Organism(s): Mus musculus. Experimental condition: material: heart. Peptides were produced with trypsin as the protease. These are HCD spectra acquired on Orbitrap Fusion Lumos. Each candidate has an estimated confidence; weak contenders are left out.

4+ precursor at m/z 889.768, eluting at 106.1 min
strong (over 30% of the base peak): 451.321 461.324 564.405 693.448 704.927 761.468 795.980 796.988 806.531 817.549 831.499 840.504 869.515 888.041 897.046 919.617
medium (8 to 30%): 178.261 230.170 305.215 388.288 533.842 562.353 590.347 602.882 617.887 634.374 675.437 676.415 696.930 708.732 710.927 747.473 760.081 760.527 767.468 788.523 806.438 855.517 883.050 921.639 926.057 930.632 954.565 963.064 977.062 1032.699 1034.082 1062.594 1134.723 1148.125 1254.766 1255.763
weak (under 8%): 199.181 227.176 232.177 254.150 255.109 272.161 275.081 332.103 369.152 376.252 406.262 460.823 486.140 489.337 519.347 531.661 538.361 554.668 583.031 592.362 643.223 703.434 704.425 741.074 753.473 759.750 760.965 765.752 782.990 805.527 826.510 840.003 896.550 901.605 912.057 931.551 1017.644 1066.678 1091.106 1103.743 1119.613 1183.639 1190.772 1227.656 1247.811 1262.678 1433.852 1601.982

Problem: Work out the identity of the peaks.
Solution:
564.41 → y2
693.45 → y3
806.53 → y4
919.62 → y5
1032.70 → y6
1103.74 → y7
1190.77 → y8
376.25 → b1
489.34 → b2
921.64 → b3
461.32 → b3 2+
538.36 → b5 2+
602.88 → b6 2+
676.42 → b7 2+
704.93 → b8 2+
761.47 → b9 2+
796.99 → b10 2+
840.50 → b11 2+
897.05 → b12 2+
977.06 → b13 2+
1034.08 → b14 2+
1062.59 → b15 2+
1091.11 → b16 2+
1119.61 → b17 2+
1148.13 → b18 2+
1183.64 → b19 2+
1262.68 → b21 2+
675.44 → y3-H2O
788.52 → y4-H2O
901.61 → y5-H2O
831.50 → b11-H2O 2+
888.04 → b12-H2O 2+
199.18 → int(LL-CO)
227.18 → int(LL)
254.15 → int(LAS-H2O)
272.16 → int(LAS)
275.08 → int(C[+57.0215]N)
332.10 → int(C[+57.0215]NG)
562.35 → int(EK[+304.2071])
305.22 → intact tag

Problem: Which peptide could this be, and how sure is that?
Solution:
* [+304.2071]-ALK[+304.2071]PGEFGLASIC[+57.0215]NGGGGASALLIEK[+304.2071]L (prob. 99%)

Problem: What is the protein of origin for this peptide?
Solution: Acetyl-CoA acetyltransferase, mitochondrial (Acat1, Q8QZT1), residues 398 to 424.

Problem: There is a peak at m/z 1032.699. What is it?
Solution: The peak at m/z 1032.699 is the ion y6, which here means the last 6 residues (LLIEKL), charge 1+.

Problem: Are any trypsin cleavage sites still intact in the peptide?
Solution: Cleavage was missed after K26, for a total of 1.